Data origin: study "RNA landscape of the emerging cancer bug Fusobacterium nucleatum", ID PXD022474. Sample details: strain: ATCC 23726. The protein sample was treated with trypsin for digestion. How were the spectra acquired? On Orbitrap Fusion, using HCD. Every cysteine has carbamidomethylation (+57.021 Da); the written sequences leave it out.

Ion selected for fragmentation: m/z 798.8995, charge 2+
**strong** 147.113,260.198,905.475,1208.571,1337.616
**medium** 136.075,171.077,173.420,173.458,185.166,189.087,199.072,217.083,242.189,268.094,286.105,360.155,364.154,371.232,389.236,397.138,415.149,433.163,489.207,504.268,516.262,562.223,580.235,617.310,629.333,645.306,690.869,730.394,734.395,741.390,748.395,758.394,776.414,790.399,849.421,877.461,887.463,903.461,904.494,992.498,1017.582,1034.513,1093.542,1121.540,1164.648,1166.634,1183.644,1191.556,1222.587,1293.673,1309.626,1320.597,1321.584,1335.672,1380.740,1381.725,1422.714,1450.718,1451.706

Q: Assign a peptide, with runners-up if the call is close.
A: N(deam)TSEFIRPFDEIK
How sure: near certain, 99%

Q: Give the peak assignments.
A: 147.11 is y1, 260.20 is y2, 389.24 is y3, 504.27 is y4, 748.40 is y6, 904.49 is y7, 1017.58 is y8, 1164.65 is y9, 1293.67 is y10, 1380.74 is y11, 690.87 is y11²⁺, 741.39 is y12²⁺, 217.08 is b2, 433.16 is b4, 580.24 is b5, 849.42 is b7, 1093.54 is b9, 1208.57 is b10, 1337.62 is b11, 1450.72 is b12, 242.19 is y2-H2O, 371.23 is y3-H2O, 730.39 is y6-H2O, 887.46 is y7-NH3, 199.07 is b2-H2O, 286.11 is b3-H2O, 415.15 is b4-H2O, 562.22 is b5-H2O, 1191.56 is b10-NH3, 1320.60 is b11-NH3, 189.09 is a2, 1309.63 is a11, 790.40 is p-NH3²⁺, 364.15 is int. SEF, 516.26 is int. RPFD